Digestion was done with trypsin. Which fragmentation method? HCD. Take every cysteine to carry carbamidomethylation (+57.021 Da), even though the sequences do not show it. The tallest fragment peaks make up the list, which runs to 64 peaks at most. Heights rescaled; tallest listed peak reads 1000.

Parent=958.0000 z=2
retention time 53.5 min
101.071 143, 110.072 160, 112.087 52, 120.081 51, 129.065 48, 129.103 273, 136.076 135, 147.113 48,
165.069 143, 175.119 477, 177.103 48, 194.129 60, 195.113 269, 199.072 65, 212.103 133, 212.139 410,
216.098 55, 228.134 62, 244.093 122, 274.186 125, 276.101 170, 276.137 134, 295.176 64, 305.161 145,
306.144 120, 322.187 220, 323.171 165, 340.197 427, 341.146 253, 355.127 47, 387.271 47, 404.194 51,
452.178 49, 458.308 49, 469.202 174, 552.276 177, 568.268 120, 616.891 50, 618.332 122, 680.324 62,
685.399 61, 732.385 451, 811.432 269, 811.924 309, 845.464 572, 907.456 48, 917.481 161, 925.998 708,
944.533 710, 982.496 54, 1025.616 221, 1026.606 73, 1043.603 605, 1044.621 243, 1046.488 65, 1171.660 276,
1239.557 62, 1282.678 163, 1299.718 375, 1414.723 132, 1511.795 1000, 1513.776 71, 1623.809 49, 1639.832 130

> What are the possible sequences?
1. KM(ox)QPDQQVVINCAIVR (99%)

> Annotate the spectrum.
101.071 is immonium Q; 112.087 is immonium R-NH3; 175.119 is y1; 212.139 is b2-CH4SO; 216.098 is internal-DQ-CO; 228.134 is internal-QV; 244.093 is internal-DQ; 274.186 is y2; 276.101 is internal-M(ox)Q; 276.137 is b2; 340.197 is b3-CH4SO; 341.146 is internal-QPD; 387.271 is y3; 404.194 is b3; 458.308 is y4; 469.202 is internal-QPDQ; 552.276 is b5-CH4SO; 568.268 is internal-PDQQV; 618.332 is y5; 732.385 is y6; 811.432 is y14-H2O(2+); 811.924 is y14-NH3(2+); 845.464 is y7; 907.456 is b8-CH4SO; 925.998 is precursor-CH4SO(2+); 944.533 is y8; 1043.603 is y9; 1171.660 is y10; 1299.718 is y11; 1511.795 is y13; 1623.809 is b14-H2O